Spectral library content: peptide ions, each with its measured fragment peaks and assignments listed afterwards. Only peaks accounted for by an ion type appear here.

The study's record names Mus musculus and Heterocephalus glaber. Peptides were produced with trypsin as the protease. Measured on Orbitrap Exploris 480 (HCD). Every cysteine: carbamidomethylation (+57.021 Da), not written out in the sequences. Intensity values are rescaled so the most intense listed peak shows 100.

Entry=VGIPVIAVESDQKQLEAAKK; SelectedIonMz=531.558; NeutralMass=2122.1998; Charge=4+
Peak m/z     Height       Ion
--------------------------------------
129.102      89           a2
130.087      12           y1-NH3
143.118      44           internal-GI-CO
147.113      21           y1
157.097      14           b2
157.134      7            internal-IA-CO
169.134      100          internal-PV-CO
171.113      19           internal-GI
185.129      15           internal-IA
197.129      95           internal-PV
200.140      10           internal-AK
201.124      12           internal-VE-CO
203.066      5            internal-SD
229.119      12           internal-VE
257.198      7            y2-H2O
268.168      5            internal-GIP
270.182      15           b3
275.208      24           y2
284.198      10           internal-VIA
300.156      5            internal-AVE
310.213      37           internal-IPV
331.125      7            internal-SDQ
339.240      9            a4
346.247      14           y3
367.236      24           b4
381.250      40           internal-PVIA
385.219      6            internal-QKQ
413.241      7            internal-IAVE
417.283      36           y4
458.286      7            y8^2+
466.304      63           b5
480.320      23           internal-PVIAV
513.314      15           y9-H2O^2+
513.806      24           y9-NH3^2+
522.317      19           y9^2+
546.326      29           y5
579.389      28           b6
579.826      18           y10^2+
609.357      6            internal-PVIAVE
614.339      8            y11-H2O^2+
614.827      14           y11-NH3^2+
618.682      23           y17^3+
622.430      6            a7
623.342      65           y11^2+
650.424      20           b7
659.409      24           y6
678.862      35           y12-H2O^2+
687.866      76           y12^2+
728.394      6            y13-H2O^2+
728.892      10           y13-NH3^2+
737.401      75           y13^2+
763.916      5            y14-H2O^2+
764.412      10           y14-NH3^2+
769.450      9            y7-H2O
770.446      11           y7-NH3
772.919      98           y14^2+
787.469      33           y7
820.949      11           y15-NH3^2+
829.458      74           y15^2+
878.998      19           y16^2+
915.560      22           y8
927.525      13           y17^2+
1026.597     6            y9-NH3
1043.624     16           y9
1158.656     10           y10
1245.681     18           y11
1374.725     12           y12
How sure: 0.99

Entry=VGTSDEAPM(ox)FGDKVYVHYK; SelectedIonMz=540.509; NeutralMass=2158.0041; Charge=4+
Peak m/z     Height       Ion
--------------------------------------
110.072      47           imm(H)
120.081      55           imm(F)
129.102      99           a2
130.087      18           y1-NH3
131.081      18           internal-GT-CO
136.076      41           imm(Y)
147.113      19           y1
157.097      17           b2
159.077      27           internal-GT
203.066      25           internal-SD
245.096      38           internal-PM(ox)
310.177      68           y2
332.110      24           internal-SDE
447.237      63           y3
500.585      33           y12^3+
500.916      38           y12^3+ iso1
546.303      19           y4
571.238      34           b6-H2O
628.329      56           y10^2+
642.271      25           b7-H2O
669.844      26           y11-CH4SO^2+
701.848      42           y11^2+
709.369      64           y5
718.376      70           y12-CH4SO^2+
750.374      100          y12^2+
753.890      33           y13-CH4SO^2+
785.890      30           y13^2+
808.434      33           y6
1255.657     24           y10
How sure: 0.99

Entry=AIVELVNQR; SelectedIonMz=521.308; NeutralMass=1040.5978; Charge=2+
Peak m/z     Height       Ion
--------------------------------------
157.134      87           a2
175.119      8            y1
185.129      60           b2
185.163      14           internal-IV-CO
201.123      15           internal-VE-CO
213.159      7            internal-IV
229.117      23           internal-VE
284.198      13           b3
286.150      6            y2-NH3
303.175      4            y2
342.202      12           internal-IVE
385.246      3            a4
400.195      10           y3-NH3
413.239      9            b4
417.221      29           y3
516.289      47           y4
612.350      4            y5-NH3
629.373      81           y5
740.404      8            y6-H2O
758.417      96           y6
840.464      4            y7-NH3
857.485      100          y7
How sure: 0.99